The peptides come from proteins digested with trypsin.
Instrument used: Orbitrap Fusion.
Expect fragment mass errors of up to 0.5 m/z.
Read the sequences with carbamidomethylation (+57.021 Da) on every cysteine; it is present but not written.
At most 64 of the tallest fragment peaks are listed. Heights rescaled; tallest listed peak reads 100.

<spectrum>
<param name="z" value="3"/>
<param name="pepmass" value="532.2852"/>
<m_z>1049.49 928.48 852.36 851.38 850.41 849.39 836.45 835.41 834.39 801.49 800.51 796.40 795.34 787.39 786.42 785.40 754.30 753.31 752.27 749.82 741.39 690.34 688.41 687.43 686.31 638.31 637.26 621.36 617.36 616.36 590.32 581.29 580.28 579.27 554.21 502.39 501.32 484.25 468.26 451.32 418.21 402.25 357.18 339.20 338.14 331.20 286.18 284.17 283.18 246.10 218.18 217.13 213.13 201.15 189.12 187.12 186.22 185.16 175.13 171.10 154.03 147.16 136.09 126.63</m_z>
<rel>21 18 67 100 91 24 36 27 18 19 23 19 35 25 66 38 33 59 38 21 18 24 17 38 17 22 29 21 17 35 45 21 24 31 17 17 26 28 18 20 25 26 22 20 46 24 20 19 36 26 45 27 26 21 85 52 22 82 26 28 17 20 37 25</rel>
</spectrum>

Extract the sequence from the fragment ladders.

With m/z 532.2852 and charge 3+, the precursor has a neutral mass of 1593.834 Da.

Stepping through the y ions from the C-terminus, beginning from water plus a proton (19.018):
y1 147.16: +128.14 = K/Q
y2 218.18: +71.02 = A
y3 331.20: +113.02 = L/I
y4 402.25: +71.05 = A
y5 501.32: +99.07 = V
y6 616.36: +115.04 = D
y7 687.43: +71.07 = A
y8 800.51: +113.08 = L/I
y9 928.48: +127.97 = K/Q
Last y ion to MH+: 666.36 = a gap, not read here

In the b series, reading runs from the N-terminus and begins at a proton (1.007):
b2 217.13: +216.12 = maybe D + T, or E + S; order not shown
b? 554.21: +337.08 = a gap, not read here
b? 795.34: +241.13 = maybe K/Q + L/I; order not shown

Across the two ladders, b 554.21 to the complement of y 928.48: 113.16 = L/I

The steps fix <gap 216.12><gap 337.08>L(K/Q)LADVALA(K/Q), where a mass stands for residues that they leave open. Each L may be isoleucine.

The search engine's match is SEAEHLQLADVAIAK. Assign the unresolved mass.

SE weighs 216.075, for the gap of 216.12.
AEH weighs 337.139, for the gap of 337.08.
Peptide mass: 1593.836 Da (calculated).

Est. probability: 99%
Marked peaks:
189.12 → a2
590.32 → y11++
218.18 → y2
687.43 → y7
616.36 → y6
795.34 → b7
217.13 → b2
501.32 → y5
402.25 → y4
331.20 → y3
800.51 → y8
201.15 → y2-NH3
147.16 → y1
796.40 → b7 isotope
928.48 → y9
688.41 → y7 isotope
554.21 → b5
617.36 → y6 isotope